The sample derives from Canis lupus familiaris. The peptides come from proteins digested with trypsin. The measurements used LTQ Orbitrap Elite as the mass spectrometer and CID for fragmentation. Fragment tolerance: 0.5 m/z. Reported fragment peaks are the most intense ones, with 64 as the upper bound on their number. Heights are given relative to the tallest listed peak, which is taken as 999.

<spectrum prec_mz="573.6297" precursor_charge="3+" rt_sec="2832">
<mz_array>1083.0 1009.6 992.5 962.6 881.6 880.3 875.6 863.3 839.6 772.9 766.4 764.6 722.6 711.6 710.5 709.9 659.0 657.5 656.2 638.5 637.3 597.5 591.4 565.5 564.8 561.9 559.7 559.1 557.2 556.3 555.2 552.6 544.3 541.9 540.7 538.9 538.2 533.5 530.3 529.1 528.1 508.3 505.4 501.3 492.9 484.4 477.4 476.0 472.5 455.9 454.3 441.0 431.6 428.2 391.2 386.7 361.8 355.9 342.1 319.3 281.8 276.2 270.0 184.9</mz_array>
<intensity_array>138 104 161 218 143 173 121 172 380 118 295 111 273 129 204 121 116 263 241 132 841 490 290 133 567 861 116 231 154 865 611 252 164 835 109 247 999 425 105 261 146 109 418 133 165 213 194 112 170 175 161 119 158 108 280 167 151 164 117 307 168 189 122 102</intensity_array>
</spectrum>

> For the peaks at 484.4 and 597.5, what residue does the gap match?
The gap is 113.1, which matches leucine or isoleucine (L/I), residue mass 113.1.

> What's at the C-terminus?
Arginine, i.e. R.

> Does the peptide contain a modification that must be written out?
Yes, record oxidation on M11.

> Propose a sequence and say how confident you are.
IRVDILENEVM(+15.99)DTR (99%)

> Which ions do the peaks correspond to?
276.2 is y2, 319.3 is y5^2, 355.9 is b6^2, 391.2 is y3, 441.0 is y7^2, 477.4 is b8^2, 484.4 is b4, 505.4 is y8^2, 538.2 is y4, 541.9 is b9^2, 561.9 is y9^2, 591.4 is b10^2, 597.5 is b5, 637.3 is y5, 710.5 is b6, 722.6 is b12^2, 766.4 is y6, 772.9 is b13^2, 839.6 is b7, 880.3 is y7, 1009.6 is y8

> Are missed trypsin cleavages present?
No cut occurred after R2, so the count is 1.

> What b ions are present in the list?
b4, b5, b6, b7, b8, b9, b10, b12 and b13.

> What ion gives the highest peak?
m/z 538.2, ion y4, the last 4 residues (MDTR), charge 1+.

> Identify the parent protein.
Glutathione S-transferase (A0A8C0SMQ6), residues 180 to 193 (other genes whose proteins hold it: 5).